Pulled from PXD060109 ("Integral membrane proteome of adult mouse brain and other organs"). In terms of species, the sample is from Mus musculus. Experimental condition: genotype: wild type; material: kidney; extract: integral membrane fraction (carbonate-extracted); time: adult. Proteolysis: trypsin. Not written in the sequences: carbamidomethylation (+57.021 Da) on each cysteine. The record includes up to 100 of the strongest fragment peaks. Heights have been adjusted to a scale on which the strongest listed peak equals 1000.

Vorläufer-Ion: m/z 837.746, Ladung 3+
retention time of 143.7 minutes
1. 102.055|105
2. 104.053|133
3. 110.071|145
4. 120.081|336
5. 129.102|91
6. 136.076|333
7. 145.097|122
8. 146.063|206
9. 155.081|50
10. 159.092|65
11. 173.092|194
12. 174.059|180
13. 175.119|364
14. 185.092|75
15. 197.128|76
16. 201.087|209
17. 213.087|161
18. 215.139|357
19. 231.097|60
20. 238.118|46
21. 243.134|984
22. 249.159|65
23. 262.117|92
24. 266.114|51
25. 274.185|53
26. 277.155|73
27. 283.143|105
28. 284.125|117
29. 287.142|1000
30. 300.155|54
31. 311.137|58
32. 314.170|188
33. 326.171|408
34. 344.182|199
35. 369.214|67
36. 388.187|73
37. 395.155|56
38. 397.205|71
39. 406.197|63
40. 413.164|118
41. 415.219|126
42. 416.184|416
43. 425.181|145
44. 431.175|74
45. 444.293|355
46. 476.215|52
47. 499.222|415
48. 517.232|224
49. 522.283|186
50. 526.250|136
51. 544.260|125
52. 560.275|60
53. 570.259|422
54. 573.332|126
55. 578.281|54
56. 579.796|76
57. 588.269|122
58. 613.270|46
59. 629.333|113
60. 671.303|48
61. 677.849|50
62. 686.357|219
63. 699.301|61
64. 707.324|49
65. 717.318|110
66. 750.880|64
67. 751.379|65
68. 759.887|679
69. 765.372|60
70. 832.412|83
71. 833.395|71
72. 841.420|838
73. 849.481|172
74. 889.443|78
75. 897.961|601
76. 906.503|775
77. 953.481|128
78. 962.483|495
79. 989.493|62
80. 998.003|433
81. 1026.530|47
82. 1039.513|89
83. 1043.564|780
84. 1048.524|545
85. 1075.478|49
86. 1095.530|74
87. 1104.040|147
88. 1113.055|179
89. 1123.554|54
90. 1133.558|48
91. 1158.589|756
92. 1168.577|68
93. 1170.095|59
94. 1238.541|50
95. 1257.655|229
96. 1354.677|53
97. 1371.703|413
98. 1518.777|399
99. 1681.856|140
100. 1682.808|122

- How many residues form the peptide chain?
  21 residues in total.

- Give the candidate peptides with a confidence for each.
  (+42.01)-MLETAELYFNVDHGYLEGLVR
Match confidence: 99%
Alternatives: none

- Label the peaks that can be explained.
    287.142 b2
  243.134 int. LE
  841.420 y14^2
  1043.564 y9
  906.503 y8
  1158.589 y10
  759.887 y13^2
  897.961 y15^2
  1048.524 y18^2
  962.483 y16^2
  998.003 y17^2
  570.259 b5-H2O
  416.184 b3
  499.222 b4-H2O
  1371.703 y12
  326.171 int. LET-H2O
  1518.777 y13
  175.119 y1
  215.139 int. LE-CO
  444.293 y4
  120.081 immonium F
  136.076 immonium Y
  1257.655 y11
  517.232 b4
  686.357 y12^2
  201.087 int. AE
  146.063 a1
  344.182 int. LET
  173.092 int. TA
  314.170 int. AEL
  522.283 y9^2
  174.059 b1
  1113.055 y19^2
  849.481 y7
  213.087 int. ET-H2O
  1104.040 y19-H2O^2
  425.181 int. YFN
  110.071 immonium H
  104.053 immonium M
  953.481 y16-H2O^2
  415.219 int. LETA
  573.332 y5
  145.097 int. TA-CO
  588.269 b5
  629.333 y11^2
  717.318 b6
  102.055 immonium E
  283.143 int. YF-CO
  262.117 int. FN
  1039.513 y18-H2O^2
  832.412 y14-H2O^2
  889.443 y15-NH3^2
  579.796 y10^2
  431.175 int. ETAE
  388.187 a3
  277.155 int. LY
  751.379 y13-NH3^2
  249.159 int. LY-CO
  750.880 y13-H2O^2
  406.197 int. ELY
  989.493 y17-NH3^2
  699.301 b6-H2O
  231.097 int. ET
  560.275 a5
  311.137 int. YF
  300.155 int. LEG
  1354.677 y12-NH3
  274.185 y2
  476.215 int. FNVD
  677.849 y12-NH3^2
  155.081 int. TA-H2O
  1026.530 y9-NH3

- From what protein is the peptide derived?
  V-type proton ATPase subunit d 2 (Atp6v0d2, Q80SY3), residues 1 to 21.

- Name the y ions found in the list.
  y1, y2, y4, y5, y7, y8, y9, y10, y11, y12, y13, y14, y15, y16, y17, y18 and y19.

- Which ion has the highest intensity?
  m/z 287.142 is due to b2, that is, the first 2 residues (ML), charge 1+.